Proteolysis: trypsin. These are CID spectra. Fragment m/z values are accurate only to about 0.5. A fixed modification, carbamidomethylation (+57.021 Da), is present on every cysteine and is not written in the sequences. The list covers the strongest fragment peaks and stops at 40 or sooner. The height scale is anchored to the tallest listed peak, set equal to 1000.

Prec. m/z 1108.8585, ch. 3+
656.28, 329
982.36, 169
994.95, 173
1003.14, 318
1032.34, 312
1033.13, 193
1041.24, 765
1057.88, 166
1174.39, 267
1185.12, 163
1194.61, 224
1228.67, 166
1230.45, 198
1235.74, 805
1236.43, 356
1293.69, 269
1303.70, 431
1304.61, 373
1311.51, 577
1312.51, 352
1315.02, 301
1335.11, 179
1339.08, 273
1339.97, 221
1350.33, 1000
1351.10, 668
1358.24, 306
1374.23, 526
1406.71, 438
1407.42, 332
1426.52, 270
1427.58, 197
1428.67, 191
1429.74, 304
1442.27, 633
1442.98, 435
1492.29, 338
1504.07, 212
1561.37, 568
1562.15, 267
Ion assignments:
y22++	1350.33
y20++	1235.74
y24++	1442.27
y23++	1406.71
b11-NH3	1194.61
y25+++	994.95
Proposed peptide: VEIVAINDPFIDLN[Deamidated]YMVYMFQYDSTHGK via the M+1 peak
Chance of being right: 0.35
Alternatives: VEIVAINDPFIDLNYMVYMFQ[Deamidated]YDSTHGK via the M+1 peak (confidence 0.20); something unlisted (confidence 0.45)
Measured neutral mass: 3323.554 Da (M+1 peak)